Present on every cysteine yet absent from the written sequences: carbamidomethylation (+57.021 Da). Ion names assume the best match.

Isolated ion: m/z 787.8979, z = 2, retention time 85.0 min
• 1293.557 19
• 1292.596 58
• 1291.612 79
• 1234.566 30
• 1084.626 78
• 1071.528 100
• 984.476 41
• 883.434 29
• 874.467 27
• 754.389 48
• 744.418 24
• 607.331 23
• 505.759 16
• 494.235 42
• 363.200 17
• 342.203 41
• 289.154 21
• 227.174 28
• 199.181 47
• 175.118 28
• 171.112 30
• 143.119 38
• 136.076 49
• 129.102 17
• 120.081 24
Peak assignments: 120.081 immonium F, 136.076 immonium Y, 143.119 a2, 171.112 b2, 175.118 y1, 199.181 internal LI-CO, 227.174 internal LI, 494.235 y4, 607.331 y5, 754.389 y6, 883.434 y7, 984.476 y8, 1071.528 y9, 1234.566 y10, 1291.612 y11
Sequence: GLIGYSTEFLSMTR [confident, 99%]
Formula: C70H111N17O22S | Monoisotopic mass: 1573.7810 Da | Species: Streptococcus pneumoniae | Observed mass: 1573.781 Da | Order taken from the database: G1-L2, S11-T13

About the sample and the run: Origin (species): Streptococcus pneumoniae TIGR4. The peptides come from proteins digested with trypsin. The data come from Q Exactive HF.